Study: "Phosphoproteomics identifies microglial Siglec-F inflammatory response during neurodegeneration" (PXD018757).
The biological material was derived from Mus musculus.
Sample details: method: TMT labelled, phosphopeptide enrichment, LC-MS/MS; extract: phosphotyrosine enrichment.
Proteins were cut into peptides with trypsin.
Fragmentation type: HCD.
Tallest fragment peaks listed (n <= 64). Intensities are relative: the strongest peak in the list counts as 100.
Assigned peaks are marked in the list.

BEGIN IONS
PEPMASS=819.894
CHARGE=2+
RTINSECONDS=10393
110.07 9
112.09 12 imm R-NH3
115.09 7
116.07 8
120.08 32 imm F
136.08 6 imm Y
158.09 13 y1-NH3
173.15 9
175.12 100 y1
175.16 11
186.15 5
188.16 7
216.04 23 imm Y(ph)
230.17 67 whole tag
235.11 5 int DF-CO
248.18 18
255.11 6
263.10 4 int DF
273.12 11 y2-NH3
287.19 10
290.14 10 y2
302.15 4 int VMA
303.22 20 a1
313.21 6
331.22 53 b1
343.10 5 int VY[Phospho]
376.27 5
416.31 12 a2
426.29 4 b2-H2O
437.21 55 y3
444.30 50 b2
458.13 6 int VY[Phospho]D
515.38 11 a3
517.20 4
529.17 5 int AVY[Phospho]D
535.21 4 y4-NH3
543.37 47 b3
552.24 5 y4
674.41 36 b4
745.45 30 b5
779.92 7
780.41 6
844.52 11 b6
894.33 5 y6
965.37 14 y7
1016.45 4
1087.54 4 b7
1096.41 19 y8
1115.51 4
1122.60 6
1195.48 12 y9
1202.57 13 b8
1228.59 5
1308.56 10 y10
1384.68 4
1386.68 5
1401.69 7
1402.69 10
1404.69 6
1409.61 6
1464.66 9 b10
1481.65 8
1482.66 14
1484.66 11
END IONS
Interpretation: [TMT6plex]-TLVMAVY[Phospho]DFDR (99%)
Elemental formula: C68[13C]4H113N15[15N]O23PS; Calculated monoisotopic mass: 1637.7727 Da; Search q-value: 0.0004; Precursor neutral mass: 1637.773 Da; Order not shown by the fragments: none